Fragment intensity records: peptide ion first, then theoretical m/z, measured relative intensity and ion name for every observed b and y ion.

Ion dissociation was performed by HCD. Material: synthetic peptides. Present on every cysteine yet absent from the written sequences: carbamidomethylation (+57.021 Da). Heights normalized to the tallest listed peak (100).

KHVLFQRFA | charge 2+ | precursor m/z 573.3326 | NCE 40
peak 266.1612 I=32 = b2
peak 365.2296 I=13 = b3
peak 391.2214 I=4 = y6^2+
peak 393.2245 I=12 = y3
peak 455.2745 I=1 = b7^2+
peak 478.3136 I=2 = b4
peak 509.2851 I=10 = y8^2+
peak 521.2831 I=14 = y4
peak 668.3515 I=34 = y5
peak 781.4355 I=100 = y6
peak 880.5040 I=90 = y7
peak 1017.5629 I=14 = y8

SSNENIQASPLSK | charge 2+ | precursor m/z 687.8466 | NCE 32
peak 147.1128 I=18 = y1
peak 175.0713 I=14 = b2
peak 234.1448 I=43 = y2
peak 289.1143 I=6 = b3
peak 347.2289 I=7 = y3
peak 418.1569 I=20 = b4
peak 444.2816 I=100 = y4
peak 531.3137 I=44 = y5
peak 532.1998 I=13 = b5
peak 602.3508 I=54 = y6
peak 645.2839 I=17 = b6
peak 730.4094 I=77 = y7
peak 843.4935 I=35 = y8
peak 957.5364 I=44 = y9
peak 1086.5790 I=16 = y10
peak 1200.6219 I=8 = y11

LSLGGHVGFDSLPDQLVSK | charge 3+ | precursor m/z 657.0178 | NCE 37
peak 147.1128 I=41 = y1
peak 201.1234 I=39 = b2
peak 234.1448 I=48 = y2
peak 333.2133 I=28 = y3
peak 393.7214 I=51 = y7^2+
peak 428.2504 I=2 = b5
peak 446.2973 I=17 = y4
peak 492.2509 I=3 = b10^2+
peak 551.2930 I=15 = y10^2+
peak 565.3093 I=22 = b6
peak 574.3559 I=24 = y5
peak 664.3777 I=19 = b7
peak 689.3828 I=24 = y6
peak 721.3992 I=7 = b8
peak 786.4356 I=100 = y7
peak 828.4230 I=2 = y16^2+
peak 868.4543 I=6 = b17^2+
peak 868.4676 I=6 = b9
peak 899.5197 I=3 = y8
peak 928.4811 I=3 = y18^2+
peak 983.4945 I=17 = b10
peak 986.5517 I=4 = y9
peak 1070.5265 I=26 = b11
peak 1101.5786 I=3 = y10
peak 1183.6106 I=4 = b12
peak 1305.6685 I=8 = y12
peak 1404.7369 I=3 = y13

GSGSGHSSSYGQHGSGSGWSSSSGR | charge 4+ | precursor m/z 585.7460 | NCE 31
peak 136.0730 I=2 = Y immonium
peak 175.1190 I=3 = y1
peak 202.0822 I=1 = b3
peak 232.1404 I=3 = y2
peak 247.1219 I=1 = y5^2+
peak 289.1143 I=2 = b4
peak 290.6379 I=2 = y6^2+
peak 319.1725 I=8 = y3
peak 346.1357 I=1 = b5
peak 383.6776 I=5 = y7^2+
peak 406.2045 I=19 = y4
peak 410.5025 I=2 = b13^3+
peak 412.1883 I=1 = y8^2+
peak 429.5097 I=5 = b14^3+
peak 454.1807 I=1 = b10^2+
peak 455.7043 I=1 = y9^2+
peak 458.5204 I=2 = b15^3+
peak 477.5275 I=1 = b16^3+
peak 483.1946 I=2 = b6
peak 484.2150 I=5 = y10^2+
peak 493.2365 I=40 = y5
peak 506.5382 I=1 = b17^3+
peak 556.2418 I=2 = y12^2+
peak 570.2267 I=1 = b7
peak 580.2686 I=100 = y6
peak 587.5718 I=1 = b19^3+
peak 615.2501 I=22 = b13^2+
peak 616.5825 I=1 = b20^3+
peak 643.7609 I=21 = b14^2+
peak 687.2769 I=10 = b15^2+
peak 715.7876 I=10 = b16^2+
peak 717.3113 I=1 = y15^2+
peak 759.3036 I=7 = b17^2+
peak 766.3478 I=17 = y7
peak 787.8144 I=18 = b18^2+
peak 823.3693 I=19 = y8
peak 880.8540 I=1 = b19^2+
peak 910.4013 I=5 = y9
peak 967.4228 I=7 = y10
peak 1054.4548 I=1 = y11
peak 1092.4341 I=1 = b12
peak 1111.4763 I=2 = y12
peak 1229.4930 I=2 = b13

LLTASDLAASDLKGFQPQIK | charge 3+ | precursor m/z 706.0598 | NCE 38
peak 147.1128 I=32 = y1
peak 227.1754 I=61 = b2
peak 260.1969 I=29 = y2
peak 328.2231 I=11 = b3
peak 388.2554 I=7 = y3
peak 473.2794 I=5 = y8^2+
peak 485.3082 I=100 = y4
peak 613.3668 I=4 = y5
peak 630.8510 I=4 = y11^2+
peak 666.3695 I=8 = y12^2+
peak 701.8881 I=10 = y13^2+
peak 760.4352 I=3 = y6
peak 816.4356 I=3 = b16^2+
peak 817.4567 I=43 = y7
peak 859.4596 I=4 = y16^2+
peak 945.5516 I=23 = y8
peak 1058.6357 I=15 = y9
peak 1173.6626 I=7 = y10
peak 1260.6947 I=24 = y11
peak 1331.7318 I=15 = y12
peak 1402.7689 I=12 = y13